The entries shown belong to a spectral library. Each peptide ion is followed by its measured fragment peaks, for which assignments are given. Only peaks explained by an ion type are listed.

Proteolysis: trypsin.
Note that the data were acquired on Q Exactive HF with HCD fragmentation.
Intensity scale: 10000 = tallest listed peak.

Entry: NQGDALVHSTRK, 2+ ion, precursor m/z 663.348
> picco 101.071: 1607 Q immonium
> picco 110.072: 3867 H immonium
> picco 129.103: 5625 y1-H2O
> picco 147.114: 603 y1
> picco 225.100: 617 b2-H2O
> picco 226.083: 5495 b2-NH3
> picco 243.109: 7786 b2
> picco 244.093: 889 int. GDA
> picco 283.104: 1862 b3-NH3
> picco 300.131: 696 b3
> picco 301.115: 562 int. QGD
> picco 357.177: 589 int. GDAL
> picco 398.130: 1573 b4-NH3
> picco 404.261: 767 y3
> picco 491.291: 1640 y4
> picco 606.326: 1491 y11++
> picco 611.320: 2905 y5-NH3
> picco 628.354: 10000 y5
> picco 654.337: 841 precursor-H2O++
> picco 654.837: 4145 precursor-NH3++
> picco 727.420: 7313 y6
> picco 840.503: 3931 y7
> picco 911.543: 5233 y8
> picco 1026.559: 777 y9
> picco 1083.594: 6461 y10
Match probability: 0.99